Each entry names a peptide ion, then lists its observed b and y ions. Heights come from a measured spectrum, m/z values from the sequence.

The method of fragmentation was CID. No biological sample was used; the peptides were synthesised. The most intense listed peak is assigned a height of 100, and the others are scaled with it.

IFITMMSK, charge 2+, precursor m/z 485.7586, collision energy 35
```text
147.113 [1] y(1)
234.145 [3] y(2)
248.617 [1] y(4)++
261.160 [41] b(2)
299.140 [1] y(5)++
355.682 [1] y(6)++
365.185 [2] y(3)
374.244 [15] b(3)
429.217 [1] y(7)++
475.292 [2] b(4)
496.226 [4] y(4)
597.273 [22] y(5)
606.332 [1] b(5)
710.358 [100] y(6)
737.372 [1] b(6)
824.404 [1] b(7)
857.426 [9] y(7)
```

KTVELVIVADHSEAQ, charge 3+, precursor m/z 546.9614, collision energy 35
```text
165.113 [1] b(3)++
218.114 [11] y(2)
230.150 [1] b(2)
286.127 [1] y(5)++
286.176 [1] b(5)++
329.218 [1] b(3)
347.156 [1] y(3)
379.159 [2] y(7)++
392.252 [5] b(7)++
428.693 [5] y(8)++
434.188 [6] y(4)
441.787 [8] b(8)++
458.261 [1] b(4)
477.305 [4] b(9)++
485.235 [6] y(9)++
534.770 [10] y(10)++
534.819 [21] b(10)++
571.345 [7] b(5)
591.312 [2] y(11)++
603.348 [3] b(11)++
646.864 [4] b(12)++
655.833 [6] y(12)++
670.413 [8] b(6)
686.274 [18] y(6)
705.367 [3] y(13)++
711.385 [95] b(13)++
746.904 [100] b(14)++
755.891 [11] y(14)++
757.311 [10] y(7)
783.497 [10] b(7)
856.380 [3] y(8)
882.566 [2] b(8)
953.603 [1] b(9)
969.464 [1] y(9)
1068.532 [1] y(10)
1068.630 [1] b(10)
1181.616 [1] y(11)
1205.689 [1] b(11)
1292.721 [1] b(12)
1421.763 [1] b(13)
```

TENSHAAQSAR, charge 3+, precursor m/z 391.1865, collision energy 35
```text
167.098 [1] y(3)++
175.119 [1] y(1)
231.098 [15] b(2)
231.127 [15] y(4)++
246.156 [1] y(2)
266.646 [1] y(5)++
285.119 [2] b(5)++
302.164 [1] y(6)++
320.638 [3] b(6)++
333.188 [5] y(3)
345.140 [2] b(3)
356.156 [3] b(7)++
370.694 [10] y(7)++
414.210 [7] y(8)++
420.186 [1] b(8)++
432.173 [1] b(4)
461.247 [7] y(4)
471.231 [100] y(9)++
499.220 [1] b(10)++
532.284 [4] y(5)
535.752 [11] y(10)++
569.231 [1] b(5)
603.321 [3] y(6)
640.269 [1] b(6)
711.306 [1] b(7)
740.380 [1] y(7)
827.412 [1] y(8)
839.364 [1] b(8)
```